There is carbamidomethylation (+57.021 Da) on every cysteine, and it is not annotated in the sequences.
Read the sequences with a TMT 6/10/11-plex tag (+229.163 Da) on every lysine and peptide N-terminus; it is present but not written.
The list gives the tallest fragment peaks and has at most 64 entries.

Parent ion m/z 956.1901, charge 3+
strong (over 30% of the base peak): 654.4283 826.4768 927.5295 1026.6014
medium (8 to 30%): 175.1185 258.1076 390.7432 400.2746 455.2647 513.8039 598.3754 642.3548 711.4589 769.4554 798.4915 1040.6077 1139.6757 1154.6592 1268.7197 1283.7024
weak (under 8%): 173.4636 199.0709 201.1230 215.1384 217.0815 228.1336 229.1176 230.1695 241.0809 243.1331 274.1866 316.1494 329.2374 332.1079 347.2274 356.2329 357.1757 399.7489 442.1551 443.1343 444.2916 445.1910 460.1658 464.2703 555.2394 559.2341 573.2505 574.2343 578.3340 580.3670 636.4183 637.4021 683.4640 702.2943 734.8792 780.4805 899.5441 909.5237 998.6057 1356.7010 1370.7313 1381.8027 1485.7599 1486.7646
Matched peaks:
y1 +R 175.1185
y2 +V 274.1866
y4 +GL 444.2916
y6 +PL 654.4283
y7 +D 769.4554
y8 +G 826.4768
y9^2 +T 464.2703
y10 +L 1040.6077
y11 +V 1139.6757
y12 +E 1268.7197
y13 +L 1381.8027
b1 +V 329.2374
b2 +A 400.2746
b4 +PT 598.3754
b5 +L 711.4589
b6 +S 798.4915
b7 +E 927.5295
b8 +V 1026.6014
b9 +Q 1154.6592
b10 +E 1283.7024
b11 +S 1370.7313
b12 +D 1485.7599
y6-NH3 637.4021
y9-H2O^2 455.2647
b4-H2O 580.3670
b6-H2O 780.4805
b7-H2O 909.5237
a5 683.4640
a7 899.5441
a8 998.6057
internal-SE-H2O 199.0709
internal-LS 201.1230
internal-TL 215.1384
internal-SE 217.0815
internal-VQ 228.1336
internal-EV 229.1176
internal-LE 243.1331
internal-QE 258.1076
internal-SEV 316.1494
internal-ESD 332.1079
internal-EVQ 357.1757
internal-ESDL 445.1910
internal-QESD 460.1658
tag ion 230.1695
b12 13C 1486.7646
Peptide call: VAPTLSEVQESDLEVLTGDPLGLVR
ID confidence: 99%
Calculated mass: 2865.5538 Da
Precursor error: -1.9 ppm
Intensity explained: 88%
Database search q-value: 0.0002
Source protein: Hydrolase-like protein (CTHT_0025170, G0S5R2)
Residues: 183-207
Neutral mass: 2865.548 Da

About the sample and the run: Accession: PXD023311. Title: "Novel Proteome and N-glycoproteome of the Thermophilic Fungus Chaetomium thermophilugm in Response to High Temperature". Biological source: Thermochaetoides thermophila. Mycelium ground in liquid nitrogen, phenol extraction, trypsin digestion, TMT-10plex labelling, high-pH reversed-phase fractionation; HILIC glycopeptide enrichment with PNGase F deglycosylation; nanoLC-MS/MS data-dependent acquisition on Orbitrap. The sample: strain: CGMCC 3.17990; material: mycelium; medium: CCM medium; time: 3 days growth; temperature: 30, 50 and 55 °C mixed in one TMT set; fraction: 15. The proteins were cleaved with trypsin. How were the spectra acquired? On Q Exactive Plus, using HCD.